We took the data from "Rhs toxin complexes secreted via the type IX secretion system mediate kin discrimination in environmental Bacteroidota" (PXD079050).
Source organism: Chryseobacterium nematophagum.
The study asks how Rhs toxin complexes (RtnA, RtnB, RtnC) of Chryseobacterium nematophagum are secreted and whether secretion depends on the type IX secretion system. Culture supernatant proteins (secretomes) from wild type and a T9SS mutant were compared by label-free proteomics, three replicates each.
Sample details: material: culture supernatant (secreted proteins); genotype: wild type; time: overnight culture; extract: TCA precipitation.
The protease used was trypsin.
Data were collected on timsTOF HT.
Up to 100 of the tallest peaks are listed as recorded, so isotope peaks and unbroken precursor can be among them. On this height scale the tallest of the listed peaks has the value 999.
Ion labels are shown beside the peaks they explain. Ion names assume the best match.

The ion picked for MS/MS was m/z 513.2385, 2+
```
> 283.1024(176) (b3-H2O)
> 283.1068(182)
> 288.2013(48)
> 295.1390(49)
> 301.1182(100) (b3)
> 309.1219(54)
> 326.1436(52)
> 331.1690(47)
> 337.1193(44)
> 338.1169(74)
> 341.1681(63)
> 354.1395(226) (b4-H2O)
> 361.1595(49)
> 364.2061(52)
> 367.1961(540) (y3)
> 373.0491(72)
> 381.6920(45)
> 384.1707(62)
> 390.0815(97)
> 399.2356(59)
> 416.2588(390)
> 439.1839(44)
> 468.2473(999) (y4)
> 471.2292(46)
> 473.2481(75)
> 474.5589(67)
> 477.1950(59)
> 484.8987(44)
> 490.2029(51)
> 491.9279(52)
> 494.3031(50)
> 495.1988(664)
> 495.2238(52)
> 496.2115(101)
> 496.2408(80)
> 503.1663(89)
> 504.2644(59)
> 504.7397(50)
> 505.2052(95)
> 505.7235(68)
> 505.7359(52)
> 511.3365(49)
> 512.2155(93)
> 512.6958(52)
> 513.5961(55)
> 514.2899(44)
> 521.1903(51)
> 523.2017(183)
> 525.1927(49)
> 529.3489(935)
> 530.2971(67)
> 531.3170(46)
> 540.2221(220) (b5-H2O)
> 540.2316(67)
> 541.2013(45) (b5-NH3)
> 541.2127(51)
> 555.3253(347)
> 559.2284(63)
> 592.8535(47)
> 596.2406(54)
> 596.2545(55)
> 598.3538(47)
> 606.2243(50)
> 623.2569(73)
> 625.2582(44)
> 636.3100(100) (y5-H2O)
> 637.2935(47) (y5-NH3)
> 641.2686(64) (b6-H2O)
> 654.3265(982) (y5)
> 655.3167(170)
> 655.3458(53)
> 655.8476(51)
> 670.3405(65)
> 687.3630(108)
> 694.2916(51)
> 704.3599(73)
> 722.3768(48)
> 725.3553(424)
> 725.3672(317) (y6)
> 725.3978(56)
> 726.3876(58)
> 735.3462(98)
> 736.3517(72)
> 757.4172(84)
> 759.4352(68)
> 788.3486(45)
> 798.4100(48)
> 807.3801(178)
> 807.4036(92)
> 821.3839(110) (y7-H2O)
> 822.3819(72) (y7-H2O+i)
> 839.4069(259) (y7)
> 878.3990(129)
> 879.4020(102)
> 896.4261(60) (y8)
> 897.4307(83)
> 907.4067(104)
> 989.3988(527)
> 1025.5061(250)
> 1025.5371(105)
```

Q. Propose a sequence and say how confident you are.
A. EGNAWTYGK (99%)